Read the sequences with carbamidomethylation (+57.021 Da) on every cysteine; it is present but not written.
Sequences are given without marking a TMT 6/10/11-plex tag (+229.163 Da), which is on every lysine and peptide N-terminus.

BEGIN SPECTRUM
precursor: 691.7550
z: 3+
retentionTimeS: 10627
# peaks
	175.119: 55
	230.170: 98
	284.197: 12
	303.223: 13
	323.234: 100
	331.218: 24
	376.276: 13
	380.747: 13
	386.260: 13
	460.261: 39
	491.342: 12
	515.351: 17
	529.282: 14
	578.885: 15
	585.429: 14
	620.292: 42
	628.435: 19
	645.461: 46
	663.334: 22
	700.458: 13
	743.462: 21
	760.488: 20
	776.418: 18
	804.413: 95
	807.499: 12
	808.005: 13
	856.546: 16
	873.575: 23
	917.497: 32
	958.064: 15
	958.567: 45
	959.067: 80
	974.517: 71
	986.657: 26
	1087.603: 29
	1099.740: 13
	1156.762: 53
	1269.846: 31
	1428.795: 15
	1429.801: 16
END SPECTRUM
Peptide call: TECALLGLLLDLKR (almost certain, 99%)
Molecular formula: C87[13C]8H167N21[15N]2O25S
Bond coverage: 11 of 13
Source protein: Plasma membrane calcium-transporting ATPase 1 (ATP2B1, P20020)
Ion assignments: [(175.119, "y1+"), (230.170, "intact tag"), (284.197, "int. LLG"), (303.223, "a1+"), (323.234, "y3++"), (331.218, "b1+"), (380.747, "y4++"), (460.261, "b2+"), (515.351, "y2-NH3+"), (578.885, "y8++"), (620.292, "b3+"), (628.435, "y3-NH3+"), (645.461, "y3+"), (743.462, "y4-NH3+"), (760.488, "y4+"), (776.418, "a5+"), (804.413, "b5+"), (807.499, "y12++"), (808.005, "y12++ 13C"), (856.546, "y5-NH3+"), (873.575, "y5+"), (917.497, "b6+"), (974.517, "b7+"), (986.657, "y6+"), (1087.603, "b8+"), (1099.740, "y7+"), (1156.762, "y8+"), (1269.846, "y9+"), (1428.795, "b11+"), (1429.801, "b11+ 13C")]

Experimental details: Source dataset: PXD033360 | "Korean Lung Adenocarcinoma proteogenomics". Sampled organism(s): Homo sapiens. Sample conditions: material: lung tissue; clinical group: never-smoker lung adenocarcinoma without EGFR or ALK alteration; extract: tryptic peptides, high-pH reversed-phase fraction, global proteome; fraction: 2. The proteins underwent trypsin digestion. Instrument: Q Exactive, HCD.